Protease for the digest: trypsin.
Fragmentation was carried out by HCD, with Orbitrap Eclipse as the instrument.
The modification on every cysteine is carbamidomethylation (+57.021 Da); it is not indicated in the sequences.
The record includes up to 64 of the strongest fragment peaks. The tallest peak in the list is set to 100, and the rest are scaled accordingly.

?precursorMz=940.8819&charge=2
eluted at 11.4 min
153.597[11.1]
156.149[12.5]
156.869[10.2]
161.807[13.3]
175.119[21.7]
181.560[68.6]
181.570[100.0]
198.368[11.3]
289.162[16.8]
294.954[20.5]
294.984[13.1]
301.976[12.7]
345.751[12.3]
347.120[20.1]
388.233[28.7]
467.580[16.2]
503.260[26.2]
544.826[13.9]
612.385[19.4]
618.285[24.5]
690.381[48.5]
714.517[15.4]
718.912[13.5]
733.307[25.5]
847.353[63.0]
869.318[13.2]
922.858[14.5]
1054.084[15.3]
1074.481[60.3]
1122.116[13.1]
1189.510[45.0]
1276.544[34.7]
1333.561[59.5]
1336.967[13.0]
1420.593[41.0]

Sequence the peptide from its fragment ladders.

The precursor at m/z 940.8819, charge 2+, has a neutral mass of 1879.749 Da.

y series, C-terminal end first, starting from the mass of water plus a proton (19.018):
y1 175.119: +156.101 = R
y2 289.162: +114.043 = N
y3 388.233: +99.071 = V
y4 503.260: +115.027 = D
y5 618.285: +115.025 = D
y6 733.307: +115.022 = D
y7 847.353: +114.046 = N
y9 1074.481: +227.128 = a gap consistent with A + R, or L/I + N, or Q + V
y10 1189.510: +115.029 = D
y11 1276.544: +87.034 = S
y12 1333.561: +57.017 = G
y13 1420.593: +87.032 = S
From the last y ion to the whole peptide (MH+): 460.16 = a gap, not read here

The steps fix (460.16 Da)SGSD(227.128 Da)NDDDVNR, where a mass stands for residues that they leave open.

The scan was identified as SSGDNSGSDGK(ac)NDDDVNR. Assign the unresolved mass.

The gap of 460.16 is SSGDN, calculated 460.155.
The gap of 227.128 is GK(ac), calculated 227.127.
Peptide mass: 1879.742 Da (calculated).

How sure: 0.99
Fragment ions:
- 175.119: y1
- 289.162: y2
- 347.120: b4
- 388.233: y3
- 503.260: y4
- 618.285: y5
- 733.307: y6
- 847.353: y7
- 1074.481: y9
- 1189.510: y10
- 1276.544: y11
- 1333.561: y12
- 1420.593: y13